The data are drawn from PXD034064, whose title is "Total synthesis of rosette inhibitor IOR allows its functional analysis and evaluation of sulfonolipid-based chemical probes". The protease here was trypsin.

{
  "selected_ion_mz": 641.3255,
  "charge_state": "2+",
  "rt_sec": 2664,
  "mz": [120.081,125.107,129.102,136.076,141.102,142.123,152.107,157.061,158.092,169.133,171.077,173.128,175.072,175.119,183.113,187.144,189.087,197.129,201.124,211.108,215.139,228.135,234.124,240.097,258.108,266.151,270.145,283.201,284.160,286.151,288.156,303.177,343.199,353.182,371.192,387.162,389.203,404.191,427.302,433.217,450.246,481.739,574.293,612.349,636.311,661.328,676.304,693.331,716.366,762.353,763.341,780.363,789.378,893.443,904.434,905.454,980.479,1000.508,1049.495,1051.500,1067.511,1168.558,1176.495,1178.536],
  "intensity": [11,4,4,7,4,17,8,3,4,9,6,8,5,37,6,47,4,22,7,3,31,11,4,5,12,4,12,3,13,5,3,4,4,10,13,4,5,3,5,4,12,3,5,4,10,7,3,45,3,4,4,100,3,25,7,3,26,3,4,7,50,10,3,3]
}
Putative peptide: LTSSLSGGEFQR [0.99]
Mods: none
Molecular formula: C54H88N16O20
Intensity explained: 77%
Cleavages seen: 10 of 11
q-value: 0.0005
Organism: Echinicola pacifica
Stretches of unproven order: G8-E9
Annotation: imm F = 120.081, SS-H2O internal = 157.061, y1-NH3 = 158.092, TS-H2O internal = 171.077, SL-CO internal = 173.128, SS internal = 175.072, y1 = 175.119, SL-H2O internal = 183.113, a2 = 187.144, TS internal = 189.087, b2-H2O = 197.129, SL internal = 201.124, b2 = 215.139, SSL-H2O internal = 270.145, b3-H2O = 284.160, y2-NH3 = 286.151, SSL internal = 288.156, y2 = 303.177, b4-H2O = 371.192, b4 = 389.203, y3-NH3 = 433.217, y3 = 450.246, y9-H2O^2 = 481.739, y5 = 636.311, y6-NH3 = 676.304, y6 = 693.331, y7-H2O = 762.353, y7-NH3 = 763.341, y7 = 780.363, y8 = 893.443, y9 = 980.479, y10-H2O = 1049.495, y10 = 1067.511, y11 = 1168.558